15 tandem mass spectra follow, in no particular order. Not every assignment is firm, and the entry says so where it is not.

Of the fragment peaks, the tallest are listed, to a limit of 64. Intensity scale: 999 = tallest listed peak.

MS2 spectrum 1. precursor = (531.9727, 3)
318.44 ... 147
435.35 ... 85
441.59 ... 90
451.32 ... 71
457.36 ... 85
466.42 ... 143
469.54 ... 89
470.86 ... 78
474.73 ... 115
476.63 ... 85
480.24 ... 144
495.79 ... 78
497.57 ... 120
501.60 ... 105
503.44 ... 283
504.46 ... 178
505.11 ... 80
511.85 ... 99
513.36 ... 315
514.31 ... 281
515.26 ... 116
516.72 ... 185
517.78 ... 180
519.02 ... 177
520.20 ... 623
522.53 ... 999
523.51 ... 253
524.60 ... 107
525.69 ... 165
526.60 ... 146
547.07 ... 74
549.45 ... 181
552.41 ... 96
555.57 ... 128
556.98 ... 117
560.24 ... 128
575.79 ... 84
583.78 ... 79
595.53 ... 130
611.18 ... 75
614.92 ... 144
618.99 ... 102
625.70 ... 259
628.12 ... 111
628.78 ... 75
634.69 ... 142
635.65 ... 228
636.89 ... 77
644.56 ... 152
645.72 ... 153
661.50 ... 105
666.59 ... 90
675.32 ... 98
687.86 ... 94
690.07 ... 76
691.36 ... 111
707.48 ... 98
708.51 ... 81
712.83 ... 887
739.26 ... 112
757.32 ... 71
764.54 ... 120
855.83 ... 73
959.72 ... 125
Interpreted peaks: 435.35 y3; 522.53 y4; 712.83 y12²⁺; 480.24 b9²⁺; 523.51 y4 M+1
Peptide: VASTIKDPFLSIFR (very low, 35%)

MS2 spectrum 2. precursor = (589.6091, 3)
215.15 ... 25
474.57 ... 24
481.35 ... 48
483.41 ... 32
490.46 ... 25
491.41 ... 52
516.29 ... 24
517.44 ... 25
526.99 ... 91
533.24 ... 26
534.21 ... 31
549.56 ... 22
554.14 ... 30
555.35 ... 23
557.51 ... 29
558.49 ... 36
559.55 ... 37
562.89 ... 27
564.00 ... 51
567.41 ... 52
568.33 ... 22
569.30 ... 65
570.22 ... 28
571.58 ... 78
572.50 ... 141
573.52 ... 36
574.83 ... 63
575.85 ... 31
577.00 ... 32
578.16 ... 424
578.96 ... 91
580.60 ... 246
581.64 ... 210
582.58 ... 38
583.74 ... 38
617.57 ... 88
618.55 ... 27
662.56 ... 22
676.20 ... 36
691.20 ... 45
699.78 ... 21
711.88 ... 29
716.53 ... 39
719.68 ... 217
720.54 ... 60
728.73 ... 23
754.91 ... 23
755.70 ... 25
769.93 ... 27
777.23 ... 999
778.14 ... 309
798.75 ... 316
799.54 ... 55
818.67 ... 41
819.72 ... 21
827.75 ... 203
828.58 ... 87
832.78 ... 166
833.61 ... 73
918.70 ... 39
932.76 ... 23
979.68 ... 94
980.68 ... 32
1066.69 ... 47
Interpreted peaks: 517.44 y4; 617.57 y11²⁺; 719.68 y13²⁺; 827.75 y15²⁺; 215.15 b2; 534.21 b5; 516.29 b5-H2O; 777.23 y14²⁺ or b8
Peptide: LTDGFAGDDNDEKIEK (medium, 80%)

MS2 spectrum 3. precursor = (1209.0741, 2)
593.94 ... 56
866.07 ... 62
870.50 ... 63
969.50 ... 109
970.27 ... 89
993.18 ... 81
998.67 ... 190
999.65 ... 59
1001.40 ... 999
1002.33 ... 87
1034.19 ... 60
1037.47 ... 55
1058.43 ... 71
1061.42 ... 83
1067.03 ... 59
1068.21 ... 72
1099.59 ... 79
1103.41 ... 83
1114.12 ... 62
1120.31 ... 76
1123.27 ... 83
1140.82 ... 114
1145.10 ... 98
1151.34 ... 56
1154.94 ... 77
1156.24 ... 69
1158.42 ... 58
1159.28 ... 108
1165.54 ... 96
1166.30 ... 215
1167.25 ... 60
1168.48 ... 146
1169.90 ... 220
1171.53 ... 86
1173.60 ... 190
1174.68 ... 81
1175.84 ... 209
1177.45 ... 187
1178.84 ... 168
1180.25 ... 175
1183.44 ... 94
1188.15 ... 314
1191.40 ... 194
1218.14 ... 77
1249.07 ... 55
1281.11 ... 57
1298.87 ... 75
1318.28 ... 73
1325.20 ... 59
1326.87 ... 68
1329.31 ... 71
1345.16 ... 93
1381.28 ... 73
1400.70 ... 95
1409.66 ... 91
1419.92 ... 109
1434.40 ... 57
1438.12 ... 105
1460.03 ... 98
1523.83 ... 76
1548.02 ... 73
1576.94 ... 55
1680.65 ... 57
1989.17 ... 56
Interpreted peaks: nothing assigned
Peptide: unidentified

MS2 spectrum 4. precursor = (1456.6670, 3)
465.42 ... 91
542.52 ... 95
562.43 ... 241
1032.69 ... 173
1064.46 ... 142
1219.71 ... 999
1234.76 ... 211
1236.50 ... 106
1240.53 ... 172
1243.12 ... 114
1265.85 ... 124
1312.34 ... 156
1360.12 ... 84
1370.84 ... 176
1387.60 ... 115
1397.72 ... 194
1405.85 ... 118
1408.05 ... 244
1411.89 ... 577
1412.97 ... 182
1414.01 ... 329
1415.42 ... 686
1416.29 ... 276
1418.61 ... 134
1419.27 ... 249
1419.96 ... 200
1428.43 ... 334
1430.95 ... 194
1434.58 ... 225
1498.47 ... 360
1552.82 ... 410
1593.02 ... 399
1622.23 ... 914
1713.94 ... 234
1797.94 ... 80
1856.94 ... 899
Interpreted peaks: nothing assigned
Peptide: no confident match

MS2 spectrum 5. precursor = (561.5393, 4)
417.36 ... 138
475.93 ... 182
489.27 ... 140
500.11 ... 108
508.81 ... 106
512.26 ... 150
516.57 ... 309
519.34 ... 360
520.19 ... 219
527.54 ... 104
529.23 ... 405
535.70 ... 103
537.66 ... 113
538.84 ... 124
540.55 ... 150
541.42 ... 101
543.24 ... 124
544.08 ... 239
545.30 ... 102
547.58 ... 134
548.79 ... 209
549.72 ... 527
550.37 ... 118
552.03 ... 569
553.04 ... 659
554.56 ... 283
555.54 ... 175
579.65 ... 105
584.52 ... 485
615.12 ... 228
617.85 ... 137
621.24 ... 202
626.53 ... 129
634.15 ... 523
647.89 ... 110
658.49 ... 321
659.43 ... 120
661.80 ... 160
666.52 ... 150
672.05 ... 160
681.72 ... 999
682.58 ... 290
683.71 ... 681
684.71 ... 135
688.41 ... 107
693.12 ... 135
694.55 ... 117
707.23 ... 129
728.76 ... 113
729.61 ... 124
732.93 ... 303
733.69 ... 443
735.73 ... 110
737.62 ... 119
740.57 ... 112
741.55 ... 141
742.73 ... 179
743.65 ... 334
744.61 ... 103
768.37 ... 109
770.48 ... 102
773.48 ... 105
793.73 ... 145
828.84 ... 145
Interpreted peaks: nothing assigned
Peptide: unknown

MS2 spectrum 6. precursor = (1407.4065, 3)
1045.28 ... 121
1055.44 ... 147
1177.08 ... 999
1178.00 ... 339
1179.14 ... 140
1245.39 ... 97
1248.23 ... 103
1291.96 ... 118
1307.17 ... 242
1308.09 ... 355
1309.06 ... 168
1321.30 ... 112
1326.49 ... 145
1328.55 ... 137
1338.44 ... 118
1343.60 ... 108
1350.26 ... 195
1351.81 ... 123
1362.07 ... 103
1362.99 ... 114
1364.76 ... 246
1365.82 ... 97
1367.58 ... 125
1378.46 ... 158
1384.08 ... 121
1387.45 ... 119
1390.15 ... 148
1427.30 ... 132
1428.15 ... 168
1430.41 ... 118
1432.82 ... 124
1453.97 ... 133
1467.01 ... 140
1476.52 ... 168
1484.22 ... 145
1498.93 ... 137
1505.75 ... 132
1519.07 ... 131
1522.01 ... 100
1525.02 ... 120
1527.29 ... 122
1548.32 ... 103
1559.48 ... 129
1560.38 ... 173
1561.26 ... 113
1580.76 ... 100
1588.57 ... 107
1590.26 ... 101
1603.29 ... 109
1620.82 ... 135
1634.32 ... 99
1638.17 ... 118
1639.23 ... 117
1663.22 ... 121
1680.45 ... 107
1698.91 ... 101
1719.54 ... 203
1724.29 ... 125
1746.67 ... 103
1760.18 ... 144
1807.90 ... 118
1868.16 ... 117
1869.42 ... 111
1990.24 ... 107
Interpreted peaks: nothing assigned
Peptide: none found

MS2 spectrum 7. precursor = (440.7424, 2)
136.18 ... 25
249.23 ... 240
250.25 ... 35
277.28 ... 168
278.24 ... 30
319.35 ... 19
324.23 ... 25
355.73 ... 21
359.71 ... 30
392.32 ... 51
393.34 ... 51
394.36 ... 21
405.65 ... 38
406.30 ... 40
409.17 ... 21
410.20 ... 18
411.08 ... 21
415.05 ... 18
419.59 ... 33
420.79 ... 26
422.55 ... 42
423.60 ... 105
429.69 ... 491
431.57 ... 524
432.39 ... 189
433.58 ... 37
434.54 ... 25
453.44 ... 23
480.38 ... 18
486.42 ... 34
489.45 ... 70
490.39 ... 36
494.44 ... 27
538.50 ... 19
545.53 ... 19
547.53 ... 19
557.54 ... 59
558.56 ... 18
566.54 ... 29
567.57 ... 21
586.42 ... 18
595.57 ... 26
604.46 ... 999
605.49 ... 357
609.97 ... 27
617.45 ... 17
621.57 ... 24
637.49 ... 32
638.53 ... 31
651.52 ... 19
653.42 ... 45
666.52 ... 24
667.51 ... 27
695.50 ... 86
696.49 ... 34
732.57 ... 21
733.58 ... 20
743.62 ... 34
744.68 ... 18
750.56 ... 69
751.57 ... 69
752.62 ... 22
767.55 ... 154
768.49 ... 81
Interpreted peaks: 319.35 y3; 489.45 y5; 604.46 y6; 767.55 y7; 277.28 b2; 392.32 b3; 750.56 y7-NH3; 249.23 a2; 431.57 prec-H2O²⁺; 136.18 immonium Y; 605.49 y6 M+1; 768.49 y7 M+1
Peptide: LYDGLTAK (medium, 70%)

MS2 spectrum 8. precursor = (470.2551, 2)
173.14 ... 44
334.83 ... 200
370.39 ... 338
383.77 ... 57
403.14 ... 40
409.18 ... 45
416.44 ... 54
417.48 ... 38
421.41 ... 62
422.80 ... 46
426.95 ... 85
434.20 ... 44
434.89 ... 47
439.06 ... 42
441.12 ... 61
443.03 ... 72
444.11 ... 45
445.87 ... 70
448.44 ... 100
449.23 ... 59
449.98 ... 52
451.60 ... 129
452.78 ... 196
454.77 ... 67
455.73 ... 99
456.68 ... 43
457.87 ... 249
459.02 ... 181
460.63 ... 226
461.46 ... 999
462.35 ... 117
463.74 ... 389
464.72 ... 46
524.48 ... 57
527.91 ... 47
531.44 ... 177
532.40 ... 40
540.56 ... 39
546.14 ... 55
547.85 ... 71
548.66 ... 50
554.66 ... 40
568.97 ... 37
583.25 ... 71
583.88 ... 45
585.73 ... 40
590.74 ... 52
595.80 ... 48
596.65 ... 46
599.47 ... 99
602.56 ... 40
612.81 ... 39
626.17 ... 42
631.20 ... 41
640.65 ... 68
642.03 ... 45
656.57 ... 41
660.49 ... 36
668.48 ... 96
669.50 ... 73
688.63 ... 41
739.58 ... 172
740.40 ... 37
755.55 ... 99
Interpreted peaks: 416.44 y4; 531.44 y5; 668.48 y6; 334.83 y6²⁺; 739.58 y7; 370.39 y7²⁺; 426.95 y8²⁺; 524.48 b5; 461.46 prec-H2O²⁺; 532.40 y5 M+1; 740.40 y7 M+1
Peptide: SLAHDGLAR (low, 55%)

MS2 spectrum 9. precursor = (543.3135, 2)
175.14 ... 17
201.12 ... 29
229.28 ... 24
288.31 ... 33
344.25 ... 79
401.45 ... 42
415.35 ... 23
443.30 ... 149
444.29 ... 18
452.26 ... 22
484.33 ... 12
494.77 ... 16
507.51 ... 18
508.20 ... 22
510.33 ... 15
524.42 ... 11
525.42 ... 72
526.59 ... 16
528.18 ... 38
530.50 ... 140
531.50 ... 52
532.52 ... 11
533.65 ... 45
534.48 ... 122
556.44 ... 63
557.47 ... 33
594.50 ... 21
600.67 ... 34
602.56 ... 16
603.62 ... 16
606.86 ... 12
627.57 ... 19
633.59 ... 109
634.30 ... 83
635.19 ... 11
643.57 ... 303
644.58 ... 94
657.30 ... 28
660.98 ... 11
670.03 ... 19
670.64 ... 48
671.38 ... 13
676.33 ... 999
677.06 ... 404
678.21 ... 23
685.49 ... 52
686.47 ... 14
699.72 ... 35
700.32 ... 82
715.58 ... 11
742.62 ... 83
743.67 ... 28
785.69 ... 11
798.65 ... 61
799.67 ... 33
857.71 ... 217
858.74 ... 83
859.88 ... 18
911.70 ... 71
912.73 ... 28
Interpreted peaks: nothing assigned
Peptide: unassigned

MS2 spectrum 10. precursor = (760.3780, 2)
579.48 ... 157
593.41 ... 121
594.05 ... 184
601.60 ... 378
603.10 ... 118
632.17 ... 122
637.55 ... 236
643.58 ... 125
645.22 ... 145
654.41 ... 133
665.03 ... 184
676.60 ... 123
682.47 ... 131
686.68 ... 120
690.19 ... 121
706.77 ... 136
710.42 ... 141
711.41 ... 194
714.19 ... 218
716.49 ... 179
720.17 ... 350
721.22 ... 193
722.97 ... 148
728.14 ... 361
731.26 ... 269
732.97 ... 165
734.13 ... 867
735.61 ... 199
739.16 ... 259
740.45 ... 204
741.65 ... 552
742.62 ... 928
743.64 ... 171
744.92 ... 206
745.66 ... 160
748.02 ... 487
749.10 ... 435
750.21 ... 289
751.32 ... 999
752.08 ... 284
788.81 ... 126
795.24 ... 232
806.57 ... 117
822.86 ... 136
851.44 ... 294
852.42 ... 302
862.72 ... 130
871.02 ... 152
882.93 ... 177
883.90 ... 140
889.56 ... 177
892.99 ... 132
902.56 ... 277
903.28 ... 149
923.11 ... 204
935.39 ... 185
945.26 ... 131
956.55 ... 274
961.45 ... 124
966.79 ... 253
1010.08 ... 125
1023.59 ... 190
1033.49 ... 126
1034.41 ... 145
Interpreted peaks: nothing assigned
Peptide: unassigned

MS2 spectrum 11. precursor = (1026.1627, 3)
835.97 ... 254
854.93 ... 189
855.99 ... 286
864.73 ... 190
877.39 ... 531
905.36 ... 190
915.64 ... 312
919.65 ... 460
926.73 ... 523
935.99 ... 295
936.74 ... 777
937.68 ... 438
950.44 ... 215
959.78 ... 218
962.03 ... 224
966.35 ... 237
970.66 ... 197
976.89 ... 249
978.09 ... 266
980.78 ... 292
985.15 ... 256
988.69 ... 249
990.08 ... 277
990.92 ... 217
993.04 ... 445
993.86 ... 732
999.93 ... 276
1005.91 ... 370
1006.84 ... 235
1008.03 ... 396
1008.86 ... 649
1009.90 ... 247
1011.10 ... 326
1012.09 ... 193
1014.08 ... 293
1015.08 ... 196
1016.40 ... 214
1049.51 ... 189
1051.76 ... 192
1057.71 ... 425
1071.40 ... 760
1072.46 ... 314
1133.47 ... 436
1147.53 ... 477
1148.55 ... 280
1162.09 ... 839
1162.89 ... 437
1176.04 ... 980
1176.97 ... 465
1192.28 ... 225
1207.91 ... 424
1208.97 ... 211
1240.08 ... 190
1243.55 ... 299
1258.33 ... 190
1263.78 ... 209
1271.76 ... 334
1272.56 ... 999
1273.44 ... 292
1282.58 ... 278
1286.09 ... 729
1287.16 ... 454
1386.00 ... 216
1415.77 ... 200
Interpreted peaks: nothing assigned
Peptide: unassigned

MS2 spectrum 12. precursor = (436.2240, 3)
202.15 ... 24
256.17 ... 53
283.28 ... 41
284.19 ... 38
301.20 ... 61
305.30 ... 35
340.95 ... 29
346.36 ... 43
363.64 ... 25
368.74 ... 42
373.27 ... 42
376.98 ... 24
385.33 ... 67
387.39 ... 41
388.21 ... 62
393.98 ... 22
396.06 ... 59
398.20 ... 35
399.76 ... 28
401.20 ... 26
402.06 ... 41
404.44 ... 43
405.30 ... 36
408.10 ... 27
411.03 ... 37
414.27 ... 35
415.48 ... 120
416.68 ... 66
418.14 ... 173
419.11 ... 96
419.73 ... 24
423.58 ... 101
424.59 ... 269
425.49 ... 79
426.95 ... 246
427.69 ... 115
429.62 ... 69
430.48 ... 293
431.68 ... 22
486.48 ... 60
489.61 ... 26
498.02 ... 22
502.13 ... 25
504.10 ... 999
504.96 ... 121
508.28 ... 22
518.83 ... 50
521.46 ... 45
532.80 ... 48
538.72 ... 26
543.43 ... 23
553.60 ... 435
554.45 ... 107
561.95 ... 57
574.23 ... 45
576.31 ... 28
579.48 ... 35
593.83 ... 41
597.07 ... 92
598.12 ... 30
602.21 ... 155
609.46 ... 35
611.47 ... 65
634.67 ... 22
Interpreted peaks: 504.10 y8²⁺; 553.60 y9²⁺; 597.07 y10²⁺; 202.15 b2; 301.20 b3; 430.48 prec-H2O³⁺
Peptide: NSVPYHPLHDK (low, 50%)

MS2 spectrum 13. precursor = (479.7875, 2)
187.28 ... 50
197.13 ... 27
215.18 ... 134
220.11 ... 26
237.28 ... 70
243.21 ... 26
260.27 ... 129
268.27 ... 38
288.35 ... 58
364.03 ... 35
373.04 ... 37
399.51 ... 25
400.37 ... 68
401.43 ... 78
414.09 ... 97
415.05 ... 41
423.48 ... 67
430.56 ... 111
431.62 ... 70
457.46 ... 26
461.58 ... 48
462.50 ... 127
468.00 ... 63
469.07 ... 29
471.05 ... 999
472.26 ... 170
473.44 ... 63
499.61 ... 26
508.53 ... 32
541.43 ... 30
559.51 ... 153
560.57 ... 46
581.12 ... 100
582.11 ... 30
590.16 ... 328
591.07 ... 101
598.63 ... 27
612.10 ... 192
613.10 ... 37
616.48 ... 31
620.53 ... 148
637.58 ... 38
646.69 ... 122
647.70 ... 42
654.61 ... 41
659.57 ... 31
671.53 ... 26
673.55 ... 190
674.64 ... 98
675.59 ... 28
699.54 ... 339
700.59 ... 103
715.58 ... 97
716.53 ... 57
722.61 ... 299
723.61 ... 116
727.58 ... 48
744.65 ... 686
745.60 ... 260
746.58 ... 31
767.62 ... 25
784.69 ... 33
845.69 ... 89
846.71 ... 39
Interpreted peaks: 288.35 y2; 401.43 y3; 559.51 y5; 673.55 y6; 744.65 y7; 845.69 y8; 215.18 b2; 400.37 b4; 671.53 b7; 784.69 b8; 727.58 y7-NH3; 197.13 b2-H2O; 268.27 b3-H2O; 654.61 b7-NH3; 767.62 b8-NH3; 187.28 a2; 471.05 prec-H2O²⁺; 560.57 y5 M+1; 674.64 y6 M+1; 745.60 y7 M+1; 846.71 y8 M+1
Peptide: LTANSAILR (high, 99%)
PTMs: none; Precursor mass error: -0.3 ppm; Residues the ladder does not order: S5-A6

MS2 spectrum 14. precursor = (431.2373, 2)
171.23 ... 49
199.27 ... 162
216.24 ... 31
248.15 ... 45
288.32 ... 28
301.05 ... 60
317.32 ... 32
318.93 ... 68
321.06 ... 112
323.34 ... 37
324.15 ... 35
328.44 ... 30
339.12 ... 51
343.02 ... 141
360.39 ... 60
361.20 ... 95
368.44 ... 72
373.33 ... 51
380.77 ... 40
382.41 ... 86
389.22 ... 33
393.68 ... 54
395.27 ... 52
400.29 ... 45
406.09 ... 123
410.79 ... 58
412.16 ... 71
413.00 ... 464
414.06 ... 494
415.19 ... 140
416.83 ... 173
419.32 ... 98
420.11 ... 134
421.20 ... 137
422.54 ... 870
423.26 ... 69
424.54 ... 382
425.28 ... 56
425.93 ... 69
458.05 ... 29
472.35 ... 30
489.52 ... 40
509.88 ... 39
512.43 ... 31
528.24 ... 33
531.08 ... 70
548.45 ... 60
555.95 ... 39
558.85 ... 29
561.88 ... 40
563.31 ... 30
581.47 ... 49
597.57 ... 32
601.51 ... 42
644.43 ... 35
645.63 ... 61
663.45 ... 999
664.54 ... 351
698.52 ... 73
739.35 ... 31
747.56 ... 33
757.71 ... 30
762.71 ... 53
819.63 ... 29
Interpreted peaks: 548.45 y5; 663.45 y6; 199.27 b2; 644.43 b6; 171.23 a2; 422.54 prec-H2O²⁺; 664.54 y6 M+1
Peptide: VVDTQTAK (medium, 70%)

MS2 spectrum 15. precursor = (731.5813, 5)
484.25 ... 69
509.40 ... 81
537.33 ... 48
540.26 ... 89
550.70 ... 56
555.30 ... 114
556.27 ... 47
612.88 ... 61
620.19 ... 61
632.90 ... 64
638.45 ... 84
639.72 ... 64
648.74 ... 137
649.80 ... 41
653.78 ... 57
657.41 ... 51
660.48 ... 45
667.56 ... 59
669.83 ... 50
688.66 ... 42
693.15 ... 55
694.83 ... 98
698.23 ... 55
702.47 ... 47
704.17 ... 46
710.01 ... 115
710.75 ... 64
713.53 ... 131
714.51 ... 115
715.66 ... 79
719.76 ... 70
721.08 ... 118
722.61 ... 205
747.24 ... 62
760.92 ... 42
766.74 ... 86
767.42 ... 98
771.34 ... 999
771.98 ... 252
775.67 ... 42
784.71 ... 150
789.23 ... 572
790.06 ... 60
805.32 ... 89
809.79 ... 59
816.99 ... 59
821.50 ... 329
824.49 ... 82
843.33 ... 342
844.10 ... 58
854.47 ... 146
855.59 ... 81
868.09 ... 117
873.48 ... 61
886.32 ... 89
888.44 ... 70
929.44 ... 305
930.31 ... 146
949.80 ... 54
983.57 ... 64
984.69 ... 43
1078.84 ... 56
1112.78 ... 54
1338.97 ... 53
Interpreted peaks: nothing assigned
Peptide: none found

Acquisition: Organism of origin: Selaginella moellendorffii. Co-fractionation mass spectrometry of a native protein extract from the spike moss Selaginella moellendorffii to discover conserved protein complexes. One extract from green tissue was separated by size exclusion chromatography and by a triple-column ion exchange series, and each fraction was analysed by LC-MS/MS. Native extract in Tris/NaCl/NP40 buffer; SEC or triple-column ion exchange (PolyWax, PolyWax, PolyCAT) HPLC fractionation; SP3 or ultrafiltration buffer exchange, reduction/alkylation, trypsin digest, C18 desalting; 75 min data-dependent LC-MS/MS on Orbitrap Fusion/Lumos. Enzyme: trypsin. The spectra were recorded on Orbitrap Fusion Lumos. Low-resolution MS/MS; allow 0.5 m/z on fragment masses.